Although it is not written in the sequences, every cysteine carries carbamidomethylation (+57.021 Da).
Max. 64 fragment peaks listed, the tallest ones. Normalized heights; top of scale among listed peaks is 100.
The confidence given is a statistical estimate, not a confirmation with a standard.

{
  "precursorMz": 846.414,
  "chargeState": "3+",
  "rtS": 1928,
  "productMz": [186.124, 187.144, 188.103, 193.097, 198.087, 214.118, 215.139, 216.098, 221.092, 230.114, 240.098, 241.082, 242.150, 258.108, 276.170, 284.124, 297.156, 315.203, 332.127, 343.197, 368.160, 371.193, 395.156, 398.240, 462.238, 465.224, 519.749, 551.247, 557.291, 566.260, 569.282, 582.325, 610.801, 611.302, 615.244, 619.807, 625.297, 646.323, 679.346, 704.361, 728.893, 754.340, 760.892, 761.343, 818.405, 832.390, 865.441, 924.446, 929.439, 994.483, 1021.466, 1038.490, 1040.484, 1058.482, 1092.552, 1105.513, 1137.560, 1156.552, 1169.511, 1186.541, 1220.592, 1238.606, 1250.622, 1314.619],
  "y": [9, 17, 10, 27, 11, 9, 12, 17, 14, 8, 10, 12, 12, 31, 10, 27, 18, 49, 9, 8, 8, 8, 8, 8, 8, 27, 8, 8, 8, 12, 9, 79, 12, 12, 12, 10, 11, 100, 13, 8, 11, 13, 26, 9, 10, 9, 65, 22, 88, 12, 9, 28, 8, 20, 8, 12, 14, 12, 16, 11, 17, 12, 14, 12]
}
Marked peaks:
ion	m/z
y_3	315.203
y_4	462.238
y_6	646.323
y_7	761.343
y_8	832.390
y_9	929.439
y_9++	465.224
y_10	1058.482
y_11	1186.541
b_2	221.092
b_3	368.160
b_5	625.297
b_6	754.340
b_8	924.446
b_9	1038.490
b_9++	519.749
b_10	1137.560
b_10++	569.282
b_11	1238.606
b_11++	619.807
y_4-CH4SO	398.240
y_6-CH4SO	582.325
y_9-CH4SO	865.441
y_10-CH4SO	994.483
y_11-NH3	1169.511
b_9-NH3	1021.466
b_11-H2O	1220.592
b_11-H2O++	610.801
a_2	193.097
NV-CO internal	186.124
TI-CO internal	187.144
NV internal	214.118
TI internal	215.139
QE-CO internal	230.114
QE-H2O internal	240.098
IQ internal	242.150
QE internal	258.108
FK internal	276.170
PAD internal	284.124
PSM[Oxidation] internal	332.127
TIQ internal	343.197
IQE internal	371.193
PADPSM[Oxidation] internal	615.244
b_11-H2O++ isotope	611.302
Sequences that fit: {"GYFKEEGLNVTIQEPADPSM[Oxidation]PAK": "confident, 99%"}
Mods: oxidation on M20
Formula: C112H173N27O38S
Matched intensity: 79%
Backbone bonds with an ion: 16 of 22
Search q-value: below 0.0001
Residues whose order the peaks leave open: G1-Y2, K4-E5, G7-L8, P18-S19, P21-K23

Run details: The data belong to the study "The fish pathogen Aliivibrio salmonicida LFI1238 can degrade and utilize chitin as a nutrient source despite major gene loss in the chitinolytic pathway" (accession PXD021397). Sample species: Aliivibrio salmonicida LFI1238. Experimental condition: strain: LFI1238; medium: minimal medium with 1% beta-chitin as sole carbon source; time: mid-exponential phase. The proteins had been digested by trypsin. Acquisition: HCD on Q Exactive.